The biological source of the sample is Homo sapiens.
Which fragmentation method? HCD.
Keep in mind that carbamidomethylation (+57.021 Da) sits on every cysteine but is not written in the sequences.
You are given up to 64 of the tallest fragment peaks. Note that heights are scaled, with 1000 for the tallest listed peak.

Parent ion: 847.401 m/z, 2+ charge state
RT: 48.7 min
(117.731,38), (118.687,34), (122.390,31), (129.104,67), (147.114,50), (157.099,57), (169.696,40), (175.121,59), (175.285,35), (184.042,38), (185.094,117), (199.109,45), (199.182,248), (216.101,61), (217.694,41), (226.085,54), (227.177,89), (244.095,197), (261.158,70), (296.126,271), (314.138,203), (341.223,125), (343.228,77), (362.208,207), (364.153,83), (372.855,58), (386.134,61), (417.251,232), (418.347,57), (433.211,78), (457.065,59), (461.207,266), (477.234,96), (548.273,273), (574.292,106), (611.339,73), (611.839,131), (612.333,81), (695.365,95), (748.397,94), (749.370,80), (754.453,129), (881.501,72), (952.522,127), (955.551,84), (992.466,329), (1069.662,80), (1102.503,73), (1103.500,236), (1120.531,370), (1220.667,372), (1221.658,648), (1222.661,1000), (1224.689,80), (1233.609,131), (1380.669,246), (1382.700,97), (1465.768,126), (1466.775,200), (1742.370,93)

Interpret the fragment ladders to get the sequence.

The neutral mass calculated from the precursor m/z 847.401 and charge 2+ is 1692.787 Da.

y ions, from the C-terminus, starting at water plus a proton (19.018):
y1 147.114: +128.096 = K
y2 261.158: +114.044 = N
y3 362.208: +101.050 = T
y4 477.234: +115.026 = D
y5 548.273: +71.039 = A
y7 748.397: +200.124 = a gap that may be L/I + S, or T + V (this step gives no order)
y9 992.466: +244.069 = a gap that may be D + E, or M(+15.99) + P (this step gives no order)
y10 1120.531: +128.065 = Q
y11 1233.609: +113.078 = L/I
y12 1380.669: +147.060 = F
MH+ exceeds the last y ion by 313.13, corresponding to an unassigned stretch

Beginning at a proton (1.007), read the b ions from the N-terminus:
b2 185.094: +184.087 = a gap that may be P + S (this step gives no order)
b3 314.138: +129.044 = E
b4 461.207: +147.069 = F
b5 574.292: +113.085 = L/I

So far the sequence reads [184.087 Da]EFLQ[244.069 Da][200.124 Da]ADTNK, with masses in place of the unread parts. L stands for leucine or isoleucine, which have the same mass.

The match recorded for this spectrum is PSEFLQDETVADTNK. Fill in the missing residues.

184.087: PS, 184.085 by calculation
244.069: DE, 244.070 by calculation
200.124: TV, 200.116 by calculation
Total: 1692.784 Da calculated, 1692.787 Da from the precursor.

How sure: very strong
Identified fragments: 1120.531 = y10; 992.466 = y9; 548.273 = y5; 296.126 = b3-18; 461.207 = b4; 1380.669 = y12; 1103.500 = y10-17; 362.208 = y3; 314.138 = b3; 1233.609 = y11; 185.094 = b2; 574.292 = b5; 477.234 = y4; 748.397 = y7; 364.153 = SEF internal; 433.211 = a4; 1102.503 = y10-18; 261.158 = y2; 129.104 = y1-18; 157.099 = a2; 147.114 = y1